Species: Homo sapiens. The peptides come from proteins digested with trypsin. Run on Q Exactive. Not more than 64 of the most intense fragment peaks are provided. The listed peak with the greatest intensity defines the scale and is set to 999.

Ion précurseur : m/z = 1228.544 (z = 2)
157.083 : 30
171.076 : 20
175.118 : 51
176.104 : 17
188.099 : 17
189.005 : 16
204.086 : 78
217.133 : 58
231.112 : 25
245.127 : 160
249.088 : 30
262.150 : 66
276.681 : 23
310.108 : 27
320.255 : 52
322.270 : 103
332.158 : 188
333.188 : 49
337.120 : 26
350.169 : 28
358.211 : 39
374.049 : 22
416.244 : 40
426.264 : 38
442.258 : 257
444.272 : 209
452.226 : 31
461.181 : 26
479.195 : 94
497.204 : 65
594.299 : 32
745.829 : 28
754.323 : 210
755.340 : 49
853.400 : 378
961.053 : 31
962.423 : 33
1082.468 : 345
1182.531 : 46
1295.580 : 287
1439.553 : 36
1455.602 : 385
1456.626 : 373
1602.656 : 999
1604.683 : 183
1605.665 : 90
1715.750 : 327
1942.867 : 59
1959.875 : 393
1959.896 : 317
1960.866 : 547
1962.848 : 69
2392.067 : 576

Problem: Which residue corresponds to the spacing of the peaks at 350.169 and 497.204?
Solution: Observed 147.035, residue mass 147.035, matched to methionine (M) with oxidation.

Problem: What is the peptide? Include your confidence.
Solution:
1. FTTM[Oxidation]PFLFC[Carbamidomethyl]NVNDVC[Carbamidomethyl]NFASR, probability 0.99

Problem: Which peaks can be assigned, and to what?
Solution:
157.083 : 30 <?>
171.076 : 20 <?>
175.118 : 51 <y1>
176.104 : 17 <?>
188.099 : 17 <?>
189.005 : 16 <?>
204.086 : 78 <?>
217.133 : 58 <?>
231.112 : 25 <b2-H2O>
245.127 : 160 <y2-NH3>
249.088 : 30 <int. TM[Oxidation]>
262.150 : 66 <y2>
276.681 : 23 <?>
310.108 : 27 <?>
320.255 : 52 <?>
322.270 : 103 <?>
332.158 : 188 <b3-H2O>
333.188 : 49 <y3>
337.120 : 26 <?>
350.169 : 28 <b3>
358.211 : 39 <int. PFL>
374.049 : 22 <?>
416.244 : 40 <?>
426.264 : 38 <?>
442.258 : 257 <?>
444.272 : 209 <?>
452.226 : 31 <?>
461.181 : 26 <?>
479.195 : 94 <b4-H2O>
497.204 : 65 <b4>
594.299 : 32 <y5>
745.829 : 28 <?>
754.323 : 210 <y6>
755.340 : 49 <?>
853.400 : 378 <y7>
961.053 : 31 <?>
962.423 : 33 <?>
1082.468 : 345 <y9>
1182.531 : 46 <?>
1295.580 : 287 <y11>
1439.553 : 36 <?>
1455.602 : 385 <y12>
1456.626 : 373 <?>
1602.656 : 999 <y13>
1604.683 : 183 <?>
1605.665 : 90 <?>
1715.750 : 327 <y14>
1942.867 : 59 <y16-NH3>
1959.875 : 393 <y16>
1959.896 : 317 <?>
1960.866 : 547 <y16 iso1>
1962.848 : 69 <?>
2392.067 : 576 <?>

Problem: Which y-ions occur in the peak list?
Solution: y1, y2, y3, y5, y6, y7, y9, y11, y12, y13, y14 and y16.